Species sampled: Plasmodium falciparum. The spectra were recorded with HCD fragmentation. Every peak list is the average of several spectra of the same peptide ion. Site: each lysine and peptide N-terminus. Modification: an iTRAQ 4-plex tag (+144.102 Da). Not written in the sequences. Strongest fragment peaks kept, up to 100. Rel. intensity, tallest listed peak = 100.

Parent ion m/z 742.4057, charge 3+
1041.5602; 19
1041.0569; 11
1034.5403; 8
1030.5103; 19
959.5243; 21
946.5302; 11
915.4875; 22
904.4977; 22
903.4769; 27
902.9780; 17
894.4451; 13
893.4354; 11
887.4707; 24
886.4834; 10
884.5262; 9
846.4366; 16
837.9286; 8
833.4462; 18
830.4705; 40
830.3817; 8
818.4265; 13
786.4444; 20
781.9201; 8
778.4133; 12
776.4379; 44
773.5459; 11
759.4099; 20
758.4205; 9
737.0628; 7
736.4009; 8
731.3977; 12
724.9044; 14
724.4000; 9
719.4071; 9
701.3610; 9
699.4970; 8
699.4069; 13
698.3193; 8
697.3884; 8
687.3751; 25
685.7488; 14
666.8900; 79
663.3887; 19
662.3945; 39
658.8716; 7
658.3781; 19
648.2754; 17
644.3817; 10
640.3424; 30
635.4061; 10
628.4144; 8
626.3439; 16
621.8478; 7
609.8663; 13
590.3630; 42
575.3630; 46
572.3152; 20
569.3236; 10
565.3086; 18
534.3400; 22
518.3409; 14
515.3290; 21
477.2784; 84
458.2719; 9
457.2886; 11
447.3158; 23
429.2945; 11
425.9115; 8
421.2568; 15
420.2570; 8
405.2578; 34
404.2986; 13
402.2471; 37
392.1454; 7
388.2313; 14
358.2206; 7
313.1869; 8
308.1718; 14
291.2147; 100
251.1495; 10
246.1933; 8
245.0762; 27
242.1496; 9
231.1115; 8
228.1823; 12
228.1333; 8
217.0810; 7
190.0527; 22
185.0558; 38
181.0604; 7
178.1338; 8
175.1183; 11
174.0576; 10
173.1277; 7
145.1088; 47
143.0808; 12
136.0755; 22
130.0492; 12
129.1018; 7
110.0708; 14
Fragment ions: imm Y at 136.0755; tag ion at 145.1088; y1 at 291.2147; b1 at 308.1718; y2-H2O at 402.2471; y2 at 420.2570; b2 at 421.2568; y3 at 477.2784; b3 at 534.3400; y4 at 590.3630; y8^2 at 609.8663; b8^2 at 640.3424; y9-NH3^2 at 658.3781; y9-NH3^2 M+1 at 658.8716; b4 at 663.3887; y9^2 at 666.8900; y5 at 719.4071; y10^2 at 724.4000; y10^2 M+1 at 724.9044; prec-H2O^3 at 736.4009; b5 at 778.4133; y11^2 at 781.9201; b11^2 at 818.4265; y6 at 833.4462; y12-NH3^2 at 837.9286; y12^2 at 846.4366; b6 at 893.4354; b6 M+1 at 894.4451; y13^2 at 902.9780; b13^2 at 903.4769; y7 at 946.5302; y14^2 at 959.5243
Assignment: YLLEDDNKLNEIGEK
Match probability: 99%
Theoretical neutral mass: 2224.1952 Da
Cleavages seen: 14 of 14
Order not fixed by the main ion series: none